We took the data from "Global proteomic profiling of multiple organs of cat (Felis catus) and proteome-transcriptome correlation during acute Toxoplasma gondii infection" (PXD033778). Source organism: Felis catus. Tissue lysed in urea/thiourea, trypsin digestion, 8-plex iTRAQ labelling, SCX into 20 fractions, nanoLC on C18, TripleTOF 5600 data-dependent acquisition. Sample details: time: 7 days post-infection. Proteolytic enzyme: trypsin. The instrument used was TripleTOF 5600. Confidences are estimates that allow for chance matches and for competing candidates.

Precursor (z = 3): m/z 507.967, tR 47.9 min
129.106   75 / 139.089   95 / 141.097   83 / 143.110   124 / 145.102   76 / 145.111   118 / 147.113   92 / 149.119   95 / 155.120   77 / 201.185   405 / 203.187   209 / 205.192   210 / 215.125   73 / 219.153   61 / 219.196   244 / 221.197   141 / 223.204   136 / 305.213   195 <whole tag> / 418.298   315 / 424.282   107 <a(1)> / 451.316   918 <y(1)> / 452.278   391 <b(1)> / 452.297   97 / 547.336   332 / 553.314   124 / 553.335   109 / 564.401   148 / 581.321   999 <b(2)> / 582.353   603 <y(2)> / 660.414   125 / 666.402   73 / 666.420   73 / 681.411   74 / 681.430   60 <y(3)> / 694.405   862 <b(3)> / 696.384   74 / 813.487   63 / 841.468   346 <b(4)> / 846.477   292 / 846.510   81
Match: [iTRAQ8plex]-FELFVMK[iTRAQ8plex] (confident)
Mods: an iTRAQ 8-plex tag on the N-terminus and an iTRAQ 8-plex tag on K7; Elemental formula: C59[13C]14H116N14[15N]2O16S; Intensity explained: 51%; Organism: Felis catus; Observed mass: 1520.879 Da; Residues the ladder does not order: none